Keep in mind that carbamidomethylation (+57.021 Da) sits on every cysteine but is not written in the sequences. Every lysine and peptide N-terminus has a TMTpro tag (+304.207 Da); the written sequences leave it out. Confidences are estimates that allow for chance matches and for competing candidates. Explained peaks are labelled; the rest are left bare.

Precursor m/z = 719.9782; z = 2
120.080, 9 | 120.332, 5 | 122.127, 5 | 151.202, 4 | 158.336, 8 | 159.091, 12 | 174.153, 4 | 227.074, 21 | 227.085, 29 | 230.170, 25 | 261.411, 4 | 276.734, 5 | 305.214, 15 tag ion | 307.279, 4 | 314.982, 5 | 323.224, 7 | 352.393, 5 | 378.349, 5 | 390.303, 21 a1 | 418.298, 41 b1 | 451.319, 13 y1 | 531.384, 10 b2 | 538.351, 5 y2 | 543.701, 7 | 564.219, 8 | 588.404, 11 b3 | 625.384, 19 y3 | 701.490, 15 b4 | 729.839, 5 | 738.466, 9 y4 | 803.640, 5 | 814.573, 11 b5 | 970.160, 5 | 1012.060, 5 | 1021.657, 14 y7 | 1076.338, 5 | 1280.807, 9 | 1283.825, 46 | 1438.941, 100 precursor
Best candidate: ILGILSSK - near certain
PTMs: only the fixed ones
Precursor error: +0.2 ppm
Bonds covered: 7 of 7
Neutral mass: 1437.942 Da
Order taken from the database: none

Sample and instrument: Peptides were produced with trypsin as the protease. Acquisition was done on Orbitrap Exploris 480. Fragment m/z values are singly charged equivalents where a charge could be assigned, and as recorded otherwise.